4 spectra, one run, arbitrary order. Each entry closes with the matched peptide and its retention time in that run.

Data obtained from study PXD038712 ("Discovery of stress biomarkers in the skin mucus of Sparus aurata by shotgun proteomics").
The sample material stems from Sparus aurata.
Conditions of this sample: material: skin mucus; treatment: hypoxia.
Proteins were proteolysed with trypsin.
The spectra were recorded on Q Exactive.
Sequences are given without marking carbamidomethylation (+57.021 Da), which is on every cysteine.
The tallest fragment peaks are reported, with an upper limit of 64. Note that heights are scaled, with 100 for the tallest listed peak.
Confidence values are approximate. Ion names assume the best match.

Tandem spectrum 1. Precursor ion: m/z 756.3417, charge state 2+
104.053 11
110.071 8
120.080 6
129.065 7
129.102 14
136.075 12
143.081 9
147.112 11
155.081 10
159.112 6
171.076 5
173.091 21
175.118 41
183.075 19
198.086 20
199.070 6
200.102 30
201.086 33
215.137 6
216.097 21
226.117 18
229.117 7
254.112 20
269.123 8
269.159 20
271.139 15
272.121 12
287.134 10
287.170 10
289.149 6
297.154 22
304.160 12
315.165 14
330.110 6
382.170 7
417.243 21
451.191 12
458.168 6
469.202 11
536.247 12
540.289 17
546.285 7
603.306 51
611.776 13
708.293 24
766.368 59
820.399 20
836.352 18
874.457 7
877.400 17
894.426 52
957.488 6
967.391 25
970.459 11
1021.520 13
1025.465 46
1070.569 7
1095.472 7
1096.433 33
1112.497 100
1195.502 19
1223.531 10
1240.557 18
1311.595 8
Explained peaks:
104.053,imm. M
136.075,imm. Y
143.081,internal-AA
173.091,a2
175.118,y1
183.075,b2-H2O
198.086,internal-QS-H2O
200.102,internal-AQ
201.086,b2
216.097,internal-QS
254.112,b3-H2O
271.139,internal-AAQ
272.121,b3
287.134,y2-NH3
304.160,y2
382.170,b4-H2O
417.243,y3
469.202,b5-H2O
546.285,y4
603.306,y5
611.776,y10-H2O(2+)
766.368,y6
877.400,y7-NH3
894.426,y7
1025.465,y8
1095.472,y9-NH3
1112.497,y9
1223.531,y10-NH3
1240.557,y10
1311.595,y11
Assignment: EAAQSMQYGELER (99%)
Eluted at 51.4 min

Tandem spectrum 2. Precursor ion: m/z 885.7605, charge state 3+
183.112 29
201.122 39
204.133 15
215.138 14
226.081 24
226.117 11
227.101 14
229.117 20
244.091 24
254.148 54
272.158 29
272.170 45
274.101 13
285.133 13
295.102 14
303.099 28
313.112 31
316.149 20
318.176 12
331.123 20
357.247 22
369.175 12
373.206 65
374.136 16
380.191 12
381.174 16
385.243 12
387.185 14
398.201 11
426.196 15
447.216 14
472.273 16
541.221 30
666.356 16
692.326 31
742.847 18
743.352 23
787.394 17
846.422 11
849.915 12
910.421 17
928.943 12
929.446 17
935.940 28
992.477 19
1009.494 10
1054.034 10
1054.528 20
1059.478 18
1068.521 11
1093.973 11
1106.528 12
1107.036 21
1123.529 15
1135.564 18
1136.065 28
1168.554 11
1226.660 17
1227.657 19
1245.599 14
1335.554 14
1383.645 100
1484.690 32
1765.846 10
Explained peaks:
226.081,b2-H2O
244.091,b2
274.101,internal-GDT
313.112,b3-H2O
316.149,internal-SID
331.123,b3
387.185,internal-LGDT
426.196,b4-H2O
541.221,b5-H2O
666.356,y5
692.326,y11(2+)
742.847,y12(2+)
743.352,y12(2+) 13C
849.915,y14(2+)
910.421,y7
935.940,y16(2+)
992.477,y17(2+)
1009.494,y8
1106.528,y19(2+)
1107.036,y19(2+) 13C
1123.529,y9
1383.645,y11
1484.690,y12
Assignment: ENSIDILGDTITPYNVEDSERFK (99%)
Eluted at 129.9 min

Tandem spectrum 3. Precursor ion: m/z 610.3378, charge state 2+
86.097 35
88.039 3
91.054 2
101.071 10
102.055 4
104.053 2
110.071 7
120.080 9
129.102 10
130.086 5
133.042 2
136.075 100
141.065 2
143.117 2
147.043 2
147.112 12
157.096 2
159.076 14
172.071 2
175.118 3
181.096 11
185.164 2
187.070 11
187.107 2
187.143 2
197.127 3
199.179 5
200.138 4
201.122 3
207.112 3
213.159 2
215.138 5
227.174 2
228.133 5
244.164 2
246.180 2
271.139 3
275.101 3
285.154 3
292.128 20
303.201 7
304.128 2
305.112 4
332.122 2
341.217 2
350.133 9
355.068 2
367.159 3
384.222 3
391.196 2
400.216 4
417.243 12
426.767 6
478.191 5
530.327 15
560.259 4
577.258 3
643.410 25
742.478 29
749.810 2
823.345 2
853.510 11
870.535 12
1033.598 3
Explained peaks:
86.097,imm. L/I
88.039,a1
101.071,imm. Q
129.102,y1-H2O
130.086,y1-NH3
136.075,imm. Y
147.112,y1
157.096,internal-GV
159.076,a2
172.071,internal-NG
185.164,internal-VI-CO
187.070,b2
199.179,internal-IL-CO
200.138,internal-QV-CO
213.159,internal-VI
227.174,internal-IL
228.133,internal-QV
246.180,y2
271.139,internal-NGV
285.154,internal-LNG
292.128,internal-YQ
303.201,y3
332.122,b3-H2O
341.217,internal-QVI
350.133,b3
384.222,internal-LNGV
391.196,internal-YQV
400.216,y4-NH3
417.243,y4
478.191,b4
530.327,y5
577.258,b5
643.410,y6
742.478,y7
853.510,y8-NH3
870.535,y8
1033.598,y9
Assignment: DAYQVILNGVK (99%)
Eluted at 102.6 min

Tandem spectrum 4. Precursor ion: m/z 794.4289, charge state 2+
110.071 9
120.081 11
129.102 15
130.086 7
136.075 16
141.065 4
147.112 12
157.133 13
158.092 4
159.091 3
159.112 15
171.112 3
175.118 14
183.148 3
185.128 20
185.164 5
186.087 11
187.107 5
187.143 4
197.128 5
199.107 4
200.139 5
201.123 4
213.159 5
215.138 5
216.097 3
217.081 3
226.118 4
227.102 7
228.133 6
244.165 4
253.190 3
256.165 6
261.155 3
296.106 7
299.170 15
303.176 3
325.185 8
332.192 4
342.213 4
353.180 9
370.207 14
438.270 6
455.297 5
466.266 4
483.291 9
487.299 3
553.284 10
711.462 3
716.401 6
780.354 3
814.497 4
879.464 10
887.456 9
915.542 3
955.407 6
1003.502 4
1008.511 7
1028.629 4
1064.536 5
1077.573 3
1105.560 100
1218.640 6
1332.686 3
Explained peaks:
136.075,imm. Y
157.133,a2
158.092,y1-NH3
175.118,y1
185.128,b2
186.087,internal-AN
199.107,internal-PE-CO
200.139,internal-NL-CO
227.102,internal-PE
228.133,internal-NL
256.165,b3
299.170,internal-LAN
303.176,y2
325.185,internal-NLP
342.213,a4
353.180,b4-NH3
370.207,b4
455.297,a5
466.266,b5-NH3
483.291,b5
487.299,y4
553.284,y9(2+)
716.401,y6
879.464,y7
1008.511,y8
1105.560,y9
1218.640,y10
1332.686,y11
Assignment: ALANLPEYTQALQR (99%)
Eluted at 97.2 min